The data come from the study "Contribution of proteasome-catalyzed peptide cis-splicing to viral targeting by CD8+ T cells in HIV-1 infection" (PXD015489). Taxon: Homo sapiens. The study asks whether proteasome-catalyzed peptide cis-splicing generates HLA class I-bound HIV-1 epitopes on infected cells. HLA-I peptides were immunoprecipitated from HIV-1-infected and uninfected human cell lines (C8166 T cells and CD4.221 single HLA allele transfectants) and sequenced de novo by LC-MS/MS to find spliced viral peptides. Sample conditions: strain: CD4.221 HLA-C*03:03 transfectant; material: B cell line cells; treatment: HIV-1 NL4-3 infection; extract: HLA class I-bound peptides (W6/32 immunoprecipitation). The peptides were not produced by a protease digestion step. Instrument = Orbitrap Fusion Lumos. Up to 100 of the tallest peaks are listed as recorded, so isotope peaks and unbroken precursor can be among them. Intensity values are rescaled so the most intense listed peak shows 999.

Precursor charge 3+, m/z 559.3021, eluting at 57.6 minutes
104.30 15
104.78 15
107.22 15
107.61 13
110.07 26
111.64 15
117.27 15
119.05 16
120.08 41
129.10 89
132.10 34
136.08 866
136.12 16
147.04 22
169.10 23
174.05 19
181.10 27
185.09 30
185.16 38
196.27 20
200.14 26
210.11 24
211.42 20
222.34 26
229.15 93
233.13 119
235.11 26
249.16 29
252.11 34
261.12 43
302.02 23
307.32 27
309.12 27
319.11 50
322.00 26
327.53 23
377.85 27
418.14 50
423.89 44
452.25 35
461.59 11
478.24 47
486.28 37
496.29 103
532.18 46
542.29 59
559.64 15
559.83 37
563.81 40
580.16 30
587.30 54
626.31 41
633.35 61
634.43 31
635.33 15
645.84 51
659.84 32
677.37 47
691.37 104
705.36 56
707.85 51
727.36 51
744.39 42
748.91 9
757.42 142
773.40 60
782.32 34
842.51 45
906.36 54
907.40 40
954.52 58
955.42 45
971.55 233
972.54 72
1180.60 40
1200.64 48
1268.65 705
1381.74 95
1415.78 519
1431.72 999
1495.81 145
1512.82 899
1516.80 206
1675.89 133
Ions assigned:
mz,ion
110.07,immonium H
132.10,y1
136.08,immonium Y
185.09,internal-PS
233.13,a2
252.11,internal-HN
261.12,b2
486.28,y8 2+
496.29,y4
542.29,internal-PSKTQ
633.35,y5
705.36,b6
707.85,b12-NH3 2+
727.36,internal-PLQHHN
744.39,y6-NH3
954.52,y8-NH3
971.55,y8
1180.60,b10
1200.64,y10
1415.78,y12
1431.72,b12
1495.81,y13-NH3
1512.82,y13
1675.89,p
Call: YPSKTQPLQHHNLL (prob. 0.99)
Elemental formula: C76H118N22O21 | Precursor mass error: +0.2 ppm | Matched intensity: 60% | Bond coverage: 8 of 13 | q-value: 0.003 | Order not shown by the fragments: S3-K4, T5-Q6, P7-Q9, H11-N12